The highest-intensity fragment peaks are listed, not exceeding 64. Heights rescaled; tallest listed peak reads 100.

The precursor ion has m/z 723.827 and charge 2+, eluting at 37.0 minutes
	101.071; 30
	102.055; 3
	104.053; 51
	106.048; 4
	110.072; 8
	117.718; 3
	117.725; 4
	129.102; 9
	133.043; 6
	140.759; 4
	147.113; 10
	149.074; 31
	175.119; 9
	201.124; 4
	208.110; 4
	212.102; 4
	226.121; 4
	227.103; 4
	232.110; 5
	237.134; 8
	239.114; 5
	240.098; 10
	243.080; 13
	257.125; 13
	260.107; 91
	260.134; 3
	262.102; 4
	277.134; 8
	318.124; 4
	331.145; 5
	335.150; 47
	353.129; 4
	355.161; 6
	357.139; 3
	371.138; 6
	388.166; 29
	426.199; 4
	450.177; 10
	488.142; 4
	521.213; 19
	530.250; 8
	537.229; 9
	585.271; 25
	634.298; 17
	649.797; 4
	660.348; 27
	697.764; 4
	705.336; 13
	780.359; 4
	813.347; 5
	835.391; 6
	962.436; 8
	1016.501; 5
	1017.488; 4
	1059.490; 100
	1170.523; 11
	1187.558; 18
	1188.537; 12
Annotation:
mz,ion
175.12,y1 +R
335.15,y2 +C[Carbamidomethyl]
450.18,y3 +D
521.21,y4 +A
634.30,y5 +L
705.34,y6 +A
962.44,y8 +EQ
1059.49,y9 +P
530.25,y9(2+)
1187.56,y10 +Q
260.11,b2 +MQ
388.17,b3 +Q
318.12,y2-NH3
1170.52,y10-NH3
585.27,y10-H2O(2+)
649.80,y11-NH3(2+)
243.08,b2-NH3
371.14,b3-NH3
232.11,a2
226.12,QP internal
227.10,PE internal
257.13,QQ internal
355.16,QPE internal
426.20,PEQA internal
101.07,immonium Q
102.06,immonium E
104.05,immonium M
133.04,immonium C(cam)
Proposed peptide: MQQPEQALADC[Carbamidomethyl]R, 99%
Elemental formula: C57H95N19O21S2 | Calculated mass: 1445.6391 Da | Matched intensity: 72% | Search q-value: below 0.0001 | From protein: E3 ubiquitin-protein ligase CHIP (Stub1, Q9WUD1) | Position in protein: 74-85 | Measured neutral mass: 1445.639 Da | Residues whose order the peaks leave open: M1-Q2, E5-Q6

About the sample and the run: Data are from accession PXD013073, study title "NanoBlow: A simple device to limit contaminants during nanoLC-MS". The sample material stems from Mus musculus. Experimental condition: material: brain tryptic digest; dose: 100 ng peptide injected. Protein cleavage by trypsin. Mass spectrometer: Q Exactive. Fragmentation method: HCD.